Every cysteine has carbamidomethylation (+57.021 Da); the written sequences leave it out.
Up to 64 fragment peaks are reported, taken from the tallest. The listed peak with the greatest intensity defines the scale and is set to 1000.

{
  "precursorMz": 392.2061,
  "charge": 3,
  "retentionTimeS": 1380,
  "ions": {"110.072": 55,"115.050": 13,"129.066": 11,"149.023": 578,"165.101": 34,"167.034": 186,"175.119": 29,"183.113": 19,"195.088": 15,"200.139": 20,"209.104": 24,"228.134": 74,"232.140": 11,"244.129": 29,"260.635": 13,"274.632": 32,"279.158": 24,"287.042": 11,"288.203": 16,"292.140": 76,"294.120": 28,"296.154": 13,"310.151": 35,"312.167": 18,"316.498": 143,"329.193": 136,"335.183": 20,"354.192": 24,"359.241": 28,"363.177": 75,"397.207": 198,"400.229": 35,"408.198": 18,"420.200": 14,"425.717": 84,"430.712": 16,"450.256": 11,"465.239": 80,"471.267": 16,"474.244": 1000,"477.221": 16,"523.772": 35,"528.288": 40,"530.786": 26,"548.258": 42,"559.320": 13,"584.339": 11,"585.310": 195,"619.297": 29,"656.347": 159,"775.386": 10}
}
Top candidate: GGLPGHAGGAAPGR (prob. 0.99)
Elemental formula: C49H79N19O15; Precursor mass error: -3.3 ppm; Matched intensity: 66%; Protein's organism: Homo sapiens; Stretches of unproven order: none
Ions assigned:
| m/z | ion |
|---|---|
| 110.072 | Imm-H |
| 115.050 | b2+ |
| 129.066 | internal AG |
| 165.101 | y3++ |
| 175.119 | y1+ |
| 195.088 | internal GH |
| 200.139 | a3+ |
| 209.104 | internal HA |
| 228.134 | b3+ |
| 232.140 | y2+ |
| 292.140 | internal PGH |
| 312.167 | y3-NH3+ |
| 316.498 | y11+++ |
| 329.193 | y3+ |
| 354.192 | y12+++ |
| 363.177 | internal PGHA |
| 397.207 | y9++ |
| 400.229 | y4+ |
| 420.200 | internal PGHAG |
| 425.717 | y10++ |
| 471.267 | y5+ |
| 474.244 | y11++ |
| 477.221 | internal PGHAGG |
| 528.288 | y6+ |
| 530.786 | y12++ |
| 585.310 | y7+ |
| 656.347 | y8+ |
| 775.386 | b10+ |

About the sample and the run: The sample under study is from Homo sapiens. Peptide fragmentation: HCD.